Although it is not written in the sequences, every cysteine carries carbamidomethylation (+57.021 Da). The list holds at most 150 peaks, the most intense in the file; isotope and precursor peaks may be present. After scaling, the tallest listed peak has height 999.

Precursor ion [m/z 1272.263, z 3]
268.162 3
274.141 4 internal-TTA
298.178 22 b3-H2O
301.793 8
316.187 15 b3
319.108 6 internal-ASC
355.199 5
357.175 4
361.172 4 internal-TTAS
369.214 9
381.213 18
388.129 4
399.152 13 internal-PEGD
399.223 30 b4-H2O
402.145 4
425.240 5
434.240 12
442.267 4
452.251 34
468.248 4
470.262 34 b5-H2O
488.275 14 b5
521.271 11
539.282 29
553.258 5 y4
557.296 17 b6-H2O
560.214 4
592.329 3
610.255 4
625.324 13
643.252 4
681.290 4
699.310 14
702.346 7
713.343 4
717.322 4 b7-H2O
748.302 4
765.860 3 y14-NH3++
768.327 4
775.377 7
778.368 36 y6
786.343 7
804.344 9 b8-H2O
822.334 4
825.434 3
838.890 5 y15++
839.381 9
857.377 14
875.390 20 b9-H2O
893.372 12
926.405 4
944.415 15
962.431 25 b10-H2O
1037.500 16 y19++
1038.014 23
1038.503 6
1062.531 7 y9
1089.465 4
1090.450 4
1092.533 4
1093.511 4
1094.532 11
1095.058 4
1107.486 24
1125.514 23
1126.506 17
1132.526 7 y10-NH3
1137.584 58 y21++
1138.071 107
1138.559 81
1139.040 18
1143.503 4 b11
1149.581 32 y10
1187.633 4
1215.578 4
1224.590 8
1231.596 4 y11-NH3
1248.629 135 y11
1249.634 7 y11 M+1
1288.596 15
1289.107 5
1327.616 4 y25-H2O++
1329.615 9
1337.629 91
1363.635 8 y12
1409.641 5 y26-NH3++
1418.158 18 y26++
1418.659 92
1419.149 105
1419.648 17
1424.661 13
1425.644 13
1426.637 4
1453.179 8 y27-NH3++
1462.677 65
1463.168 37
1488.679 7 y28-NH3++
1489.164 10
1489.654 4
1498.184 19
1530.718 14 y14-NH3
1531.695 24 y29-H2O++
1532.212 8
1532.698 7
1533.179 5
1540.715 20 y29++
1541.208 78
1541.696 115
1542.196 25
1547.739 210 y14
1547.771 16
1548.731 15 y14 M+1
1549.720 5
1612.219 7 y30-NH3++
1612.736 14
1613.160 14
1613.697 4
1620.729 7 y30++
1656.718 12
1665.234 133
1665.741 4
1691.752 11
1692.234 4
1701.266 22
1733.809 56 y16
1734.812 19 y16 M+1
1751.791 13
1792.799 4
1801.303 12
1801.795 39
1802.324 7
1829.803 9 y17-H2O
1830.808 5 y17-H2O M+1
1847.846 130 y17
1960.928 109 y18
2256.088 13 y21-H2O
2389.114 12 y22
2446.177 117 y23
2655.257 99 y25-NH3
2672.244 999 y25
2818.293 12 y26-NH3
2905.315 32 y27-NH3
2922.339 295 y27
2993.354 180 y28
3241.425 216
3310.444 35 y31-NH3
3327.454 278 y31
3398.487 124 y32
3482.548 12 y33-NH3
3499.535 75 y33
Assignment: TLTTASCSASYPEGDSLLLNGEPSDVSGARPQACFR
P(correct): 99%
Modified residues: only the fixed ones | Chemical formula: C159H252N46O59S2 | Explained intensity: 65% | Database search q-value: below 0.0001 | Source protein: Diphosphomevalonate decarboxylase (SMACR_03607, A0A8S8ZZ78) | Organism: Sordaria macrospora | Precursor neutral mass: 3813.767 Da | Order taken from the database: T1-T3, P12-E13, S16-L17, P23-S24, G28-R30, P31-Q32, A33-R36

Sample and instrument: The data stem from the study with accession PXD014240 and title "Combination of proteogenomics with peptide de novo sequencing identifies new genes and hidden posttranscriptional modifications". The analysed material came from Sordaria macrospora. Protease for the digest: trypsin.